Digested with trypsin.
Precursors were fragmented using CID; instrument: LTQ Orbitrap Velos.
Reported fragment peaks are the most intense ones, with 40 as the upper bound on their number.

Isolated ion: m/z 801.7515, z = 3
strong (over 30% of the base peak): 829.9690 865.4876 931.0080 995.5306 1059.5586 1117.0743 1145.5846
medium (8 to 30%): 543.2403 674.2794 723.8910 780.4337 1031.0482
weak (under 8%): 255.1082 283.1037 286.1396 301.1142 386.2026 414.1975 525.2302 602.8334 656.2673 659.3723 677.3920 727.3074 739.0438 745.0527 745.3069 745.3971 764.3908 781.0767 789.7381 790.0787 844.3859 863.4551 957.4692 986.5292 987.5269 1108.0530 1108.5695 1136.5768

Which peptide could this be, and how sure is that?
IGDGAEMAVLELVELGESLSSKR
Probability correct: 99%
Close rivals: nothing close

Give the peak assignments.
286.1396 (b3) | 301.1142 (internal-GDGA) | 386.2026 (a5) | 414.1975 (b5) | 525.2302 (b6-H2O) | 543.2403 (b6) | 602.8334 (y11++) | 656.2673 (b7-H2O) | 659.3723 (y12++) | 674.2794 (b7) | 677.3920 (y6) | 723.8910 (y13++) | 727.3074 (b8-H2O) | 745.0527 (y21+++) | 780.4337 (y14++) | 829.9690 (y15++) | 844.3859 (b9) | 863.4551 (y8) | 865.4876 (y16++) | 931.0080 (y17++) | 957.4692 (b10) | 986.5292 (y18-H2O++) | 995.5306 (y18++) | 1031.0482 (y19++) | 1059.5586 (y20++) | 1117.0743 (y21++) | 1136.5768 (y22-H2O++) | 1145.5846 (y22++)